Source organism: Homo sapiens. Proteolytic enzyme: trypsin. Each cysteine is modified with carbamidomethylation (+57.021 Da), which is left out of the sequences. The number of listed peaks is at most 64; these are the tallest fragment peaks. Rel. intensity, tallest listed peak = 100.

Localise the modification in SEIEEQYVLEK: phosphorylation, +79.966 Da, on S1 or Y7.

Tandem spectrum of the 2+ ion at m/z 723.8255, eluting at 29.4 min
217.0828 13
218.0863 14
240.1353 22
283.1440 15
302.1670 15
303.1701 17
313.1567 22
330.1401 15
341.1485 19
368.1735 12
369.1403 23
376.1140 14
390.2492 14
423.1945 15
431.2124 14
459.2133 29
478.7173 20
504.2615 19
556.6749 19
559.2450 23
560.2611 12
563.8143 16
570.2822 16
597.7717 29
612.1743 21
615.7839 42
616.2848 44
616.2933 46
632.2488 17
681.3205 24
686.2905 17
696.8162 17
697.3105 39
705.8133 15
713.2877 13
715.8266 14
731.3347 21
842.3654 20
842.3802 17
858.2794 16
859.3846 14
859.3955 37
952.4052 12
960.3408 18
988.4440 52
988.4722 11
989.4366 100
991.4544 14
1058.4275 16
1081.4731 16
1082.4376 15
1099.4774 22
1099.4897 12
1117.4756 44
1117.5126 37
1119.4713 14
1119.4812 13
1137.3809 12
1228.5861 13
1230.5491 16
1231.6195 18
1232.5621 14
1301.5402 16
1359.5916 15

Take y9(2+) at 615.7839, y7 at 988.4440 and y8 at 1117.4756: this evidence fits Y7 and not S1. The site is Y7: SEIEEQY(ph)VLEK.

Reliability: near certain, 99%
Marked peaks: y5 at 731.3347, y6 +Q at 859.3955, y7 +E at 988.4440, y8 +E at 1117.4756, y8(2+) at 559.2450, y9 +I at 1230.5491, y9(2+) at 615.7839, y10 +E at 1359.5916, b2 +SE at 217.0828, b4 +IE at 459.2133, b8 at 1058.4275, y6-NH3 at 842.3654, y8-H2O at 1099.4774, a3 at 302.1670, a4 at 431.2124, y9(2+) 13C at 616.2848